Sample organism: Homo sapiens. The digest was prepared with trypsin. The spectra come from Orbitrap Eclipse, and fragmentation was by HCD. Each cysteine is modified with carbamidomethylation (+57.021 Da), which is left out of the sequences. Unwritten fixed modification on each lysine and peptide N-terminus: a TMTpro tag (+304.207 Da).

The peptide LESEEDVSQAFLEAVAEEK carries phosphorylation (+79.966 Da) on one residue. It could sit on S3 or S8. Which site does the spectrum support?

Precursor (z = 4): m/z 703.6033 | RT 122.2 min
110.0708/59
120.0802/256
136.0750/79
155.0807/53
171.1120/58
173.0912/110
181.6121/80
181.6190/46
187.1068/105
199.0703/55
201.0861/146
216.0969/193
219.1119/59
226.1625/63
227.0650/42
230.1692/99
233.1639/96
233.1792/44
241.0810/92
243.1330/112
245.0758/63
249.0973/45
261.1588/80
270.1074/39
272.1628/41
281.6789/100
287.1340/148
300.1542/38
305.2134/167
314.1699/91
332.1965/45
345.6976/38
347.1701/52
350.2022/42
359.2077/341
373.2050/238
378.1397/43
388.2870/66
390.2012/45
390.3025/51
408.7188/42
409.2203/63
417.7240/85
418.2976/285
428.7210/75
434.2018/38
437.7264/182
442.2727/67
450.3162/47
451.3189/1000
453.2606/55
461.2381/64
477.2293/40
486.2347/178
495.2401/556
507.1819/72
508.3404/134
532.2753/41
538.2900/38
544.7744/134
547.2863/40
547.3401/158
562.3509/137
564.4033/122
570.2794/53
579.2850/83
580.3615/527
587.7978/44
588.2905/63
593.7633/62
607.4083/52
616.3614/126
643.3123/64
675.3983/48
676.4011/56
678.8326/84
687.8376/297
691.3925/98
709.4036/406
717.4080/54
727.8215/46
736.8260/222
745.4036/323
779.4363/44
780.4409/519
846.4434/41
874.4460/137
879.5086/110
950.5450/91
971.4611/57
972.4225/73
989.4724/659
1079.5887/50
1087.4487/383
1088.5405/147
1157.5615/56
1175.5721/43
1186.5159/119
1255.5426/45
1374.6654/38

Take b5 at 972.4225, b6 at 1087.4487 and b7 at 1186.5159: this evidence fits S3 and not S8. LES[Phospho]EEDVSQAFLEAVAEEK, with S3 as the site.

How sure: almost certain
Annotated peaks:
- 120.0802: imm F
- 171.1120: int AV
- 173.0912: int EA-CO
- 187.1068: int VS
- 201.0861: int EA
- 216.0969: int SQ
- 219.1119: int AF
- 226.1625: y1++
- 227.0650: int ED-H2O
- 233.1639: int FL-CO
- 243.1330: int LE
- 245.0758: int ED
- 261.1588: int FL
- 281.6789: y2-H2O++
- 287.1340: int SQA
- 300.1542: int EAV
- 305.2134: cleaved tag
- 314.1699: int LEA
- 332.1965: int AFL
- 347.1701: int QAF
- 390.2012: int FLE
- 390.3025: a1
- 418.2976: b1
- 434.2018: int SQAF
- 451.3189: y1
- 461.2381: int AFLE
- 547.3401: b2
- 562.3509: y2-H2O
- 580.3615: y2
- 616.3614: b3-H3PO4
- 691.3925: y3-H2O
- 709.4036: y3
- 745.4036: b4-H3PO4
- 780.4409: y4
- 874.4460: b5-H3PO4
- 879.5086: y5
- 950.5450: y6
- 972.4225: b5
- 989.4724: b6-H3PO4
- 1079.5887: y7
- 1087.4487: b6
- 1088.5405: b7-H3PO4
- 1175.5721: b8-H3PO4
- 1186.5159: b7
- 1255.5426: b8-H2O
- 1374.6654: b10-H3PO4